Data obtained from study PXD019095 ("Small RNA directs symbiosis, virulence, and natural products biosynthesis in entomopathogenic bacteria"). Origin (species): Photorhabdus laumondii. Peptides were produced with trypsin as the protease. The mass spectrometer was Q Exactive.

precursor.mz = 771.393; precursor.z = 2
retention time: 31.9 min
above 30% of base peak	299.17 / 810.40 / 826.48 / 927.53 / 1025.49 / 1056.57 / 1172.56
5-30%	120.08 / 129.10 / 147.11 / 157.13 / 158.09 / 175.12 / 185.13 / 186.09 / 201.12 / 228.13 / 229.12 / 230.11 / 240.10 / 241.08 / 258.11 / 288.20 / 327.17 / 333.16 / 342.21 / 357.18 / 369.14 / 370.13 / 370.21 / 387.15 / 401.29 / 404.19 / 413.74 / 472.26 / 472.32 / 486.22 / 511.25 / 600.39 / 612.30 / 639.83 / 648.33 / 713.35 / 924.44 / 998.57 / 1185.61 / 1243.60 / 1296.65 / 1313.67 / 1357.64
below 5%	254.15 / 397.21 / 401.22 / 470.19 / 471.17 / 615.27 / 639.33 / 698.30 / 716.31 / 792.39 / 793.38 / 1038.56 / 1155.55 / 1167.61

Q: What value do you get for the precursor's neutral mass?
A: Mass (neutral) 1540.771 Da, computed as (m/z − 1.00728) × 2.

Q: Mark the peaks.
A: 175.12 (y1), 288.20 (y2), 401.29 (y3), 472.32 (y4), 600.39 (y5), 826.48 (y7), 413.74 (y7²⁺), 927.53 (y8), 1056.57 (y9), 1185.61 (y10), 1313.67 (y11), 229.12 (b2), 357.18 (b3), 486.22 (b4), 615.27 (b5), 716.31 (b6), 158.09 (y1-NH3), 1038.56 (y9-H2O), 1167.61 (y10-H2O), 1296.65 (y11-NH3), 648.33 (y11-H2O²⁺), 713.35 (y12-NH3²⁺), 698.30 (b6-H2O), 201.12 (a2), 157.13 (internal AL-CO), 185.13 (internal AL), 230.11 (internal EQ-CO), 240.10 (internal EQ-H2O), 258.11 (internal EQ), 369.14 (internal EQE-H2O), 387.15 (internal EQE)

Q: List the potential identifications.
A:
1. VEQEETPEQALIR (almost certain)